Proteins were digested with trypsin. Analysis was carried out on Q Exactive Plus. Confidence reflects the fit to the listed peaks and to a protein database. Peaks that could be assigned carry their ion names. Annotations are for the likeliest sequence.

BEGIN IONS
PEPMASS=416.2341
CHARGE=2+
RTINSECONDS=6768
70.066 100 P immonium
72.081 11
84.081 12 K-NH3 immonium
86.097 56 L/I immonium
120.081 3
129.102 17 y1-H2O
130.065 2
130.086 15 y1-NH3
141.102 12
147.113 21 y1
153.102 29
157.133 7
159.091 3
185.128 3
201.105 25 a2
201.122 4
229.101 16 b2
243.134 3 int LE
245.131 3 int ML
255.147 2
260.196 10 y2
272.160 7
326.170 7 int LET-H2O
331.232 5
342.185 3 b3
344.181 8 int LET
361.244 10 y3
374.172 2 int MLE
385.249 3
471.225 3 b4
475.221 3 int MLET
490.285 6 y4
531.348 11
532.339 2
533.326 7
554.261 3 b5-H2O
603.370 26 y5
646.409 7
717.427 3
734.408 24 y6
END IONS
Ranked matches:
#1 PMLETLK (0.99)
Theoretical neutral mass: 830.4572 Da; Mass error: -4.2 ppm; Explained intensity: 76%; Bonds covered: 6 of 6; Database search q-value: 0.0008; Neutral mass: 830.454 Da; Stretches of unproven order: none